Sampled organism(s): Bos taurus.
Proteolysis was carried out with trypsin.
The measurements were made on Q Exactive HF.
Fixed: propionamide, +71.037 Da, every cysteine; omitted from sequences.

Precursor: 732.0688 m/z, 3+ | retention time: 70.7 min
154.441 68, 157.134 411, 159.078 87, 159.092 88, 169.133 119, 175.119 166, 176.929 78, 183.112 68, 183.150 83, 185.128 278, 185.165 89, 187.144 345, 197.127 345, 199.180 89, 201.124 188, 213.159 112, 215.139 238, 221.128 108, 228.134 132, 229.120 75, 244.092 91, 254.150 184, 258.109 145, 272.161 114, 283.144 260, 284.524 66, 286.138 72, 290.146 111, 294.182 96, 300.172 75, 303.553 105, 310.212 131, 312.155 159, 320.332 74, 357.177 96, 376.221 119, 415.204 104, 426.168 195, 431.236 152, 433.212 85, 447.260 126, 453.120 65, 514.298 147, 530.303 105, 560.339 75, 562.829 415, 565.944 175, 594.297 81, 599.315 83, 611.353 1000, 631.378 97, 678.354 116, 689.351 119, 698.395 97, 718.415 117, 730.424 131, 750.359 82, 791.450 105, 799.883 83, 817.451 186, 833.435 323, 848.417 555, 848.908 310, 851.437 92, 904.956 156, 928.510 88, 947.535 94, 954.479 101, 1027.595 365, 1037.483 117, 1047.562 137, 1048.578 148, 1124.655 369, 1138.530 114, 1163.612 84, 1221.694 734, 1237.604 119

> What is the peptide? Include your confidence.
ALSMTLVQEPPPLSTVVHFK
Estimated confidence: very strong

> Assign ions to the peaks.
y2 = 294.18, y3 = 431.24, y4 = 530.30, y6 = 730.42, y7 = 817.45, y9 = 1027.60, y9 2+ = 514.30, y10 = 1124.66, y10 2+ = 562.83, y11 = 1221.69, y11 2+ = 611.35, b2 = 185.13, b3 = 272.16, b3-H2O = 254.15, b6-H2O = 599.32, b7-H2O = 698.40, a2 = 157.13, internal VQE = 357.18, internal LSMT = 433.21

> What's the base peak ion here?
The ion observed at m/z 611.353 is y11 2+. It represents the last 11 residues (PPPLSTVVHFK), charge 2+.

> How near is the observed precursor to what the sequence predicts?
That is an error of -1.0 ppm, since the calculated m/z is 732.0695.

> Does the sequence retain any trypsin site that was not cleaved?
No.

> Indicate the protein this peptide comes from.
Tensin 3 (TNS3, A0A3Q1MGZ2), residues 1556 to 1575.